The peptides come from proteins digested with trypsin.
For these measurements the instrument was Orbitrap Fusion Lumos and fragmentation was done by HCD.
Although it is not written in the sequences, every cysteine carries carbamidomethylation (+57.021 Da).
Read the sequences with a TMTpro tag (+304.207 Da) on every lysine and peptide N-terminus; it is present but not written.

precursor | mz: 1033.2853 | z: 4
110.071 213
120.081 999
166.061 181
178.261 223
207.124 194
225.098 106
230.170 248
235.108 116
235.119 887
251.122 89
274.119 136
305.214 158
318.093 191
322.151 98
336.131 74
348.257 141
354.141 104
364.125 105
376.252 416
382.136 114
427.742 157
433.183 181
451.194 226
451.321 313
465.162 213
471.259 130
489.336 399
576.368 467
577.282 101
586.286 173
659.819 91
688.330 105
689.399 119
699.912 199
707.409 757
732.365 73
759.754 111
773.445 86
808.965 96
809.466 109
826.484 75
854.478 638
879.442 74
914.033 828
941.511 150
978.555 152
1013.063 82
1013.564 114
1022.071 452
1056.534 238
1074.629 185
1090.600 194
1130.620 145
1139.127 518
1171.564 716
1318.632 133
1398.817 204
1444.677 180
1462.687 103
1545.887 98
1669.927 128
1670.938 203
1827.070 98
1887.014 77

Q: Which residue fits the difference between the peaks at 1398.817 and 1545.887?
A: Here the gap is 147.070, a match for phenylalanine (F) with its residue mass of 147.068.

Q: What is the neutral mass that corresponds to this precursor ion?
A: 4129.112 Da, the result of (m/z minus 1.00728) times 4.

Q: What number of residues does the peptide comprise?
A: Residues: 33.

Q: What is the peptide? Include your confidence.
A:
* ALSMFSDDFGSFMLPHSEPLAFPARPGGQGNIK (prob. 99%)

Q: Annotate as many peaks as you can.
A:
y1 451.321
y8 1074.629
y11 1398.817
y11^2+ 699.912
y12 1545.887
y12^2+ 773.445
y13^2+ 808.965
y15 1827.070
y15^2+ 914.033
y16^2+ 978.555
y17^2+ 1022.071
y18^2+ 1090.600
y19^2+ 1139.127
y19^3+ 759.754
b1 376.252
b2 489.336
b3 576.368
b4 707.409
b5 854.478
b6 941.511
b7 1056.534
b8 1171.564
b9 1318.632
b11 1462.687
y17-H2O^2+ 1013.063
y17-NH3^2+ 1013.564
y19-NH3^2+ 1130.620
b4-H2O 689.399
b11-H2O 1444.677
a1 348.257
a5 826.484
int(PH-CO) 207.124
int(HS) 225.098
int(FS) 235.108
int(PH) 235.119
int(SDD) 318.093
int(PHS) 322.151
int(HSE-H2O) 336.131
int(HSE) 354.141
int(PHSE) 451.194
int(FSDD) 465.162
Imm-H 110.071
Imm-F 120.081
cleaved tag 305.214
y13^2+ M+1 809.466

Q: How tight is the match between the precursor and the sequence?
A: Against the calculated m/z of 1033.2835, the error is +1.7 ppm.

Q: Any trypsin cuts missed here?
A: No site was missed.

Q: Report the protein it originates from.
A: Heat shock protein beta-7 (Hspb7, P35385), residues 43 to 75.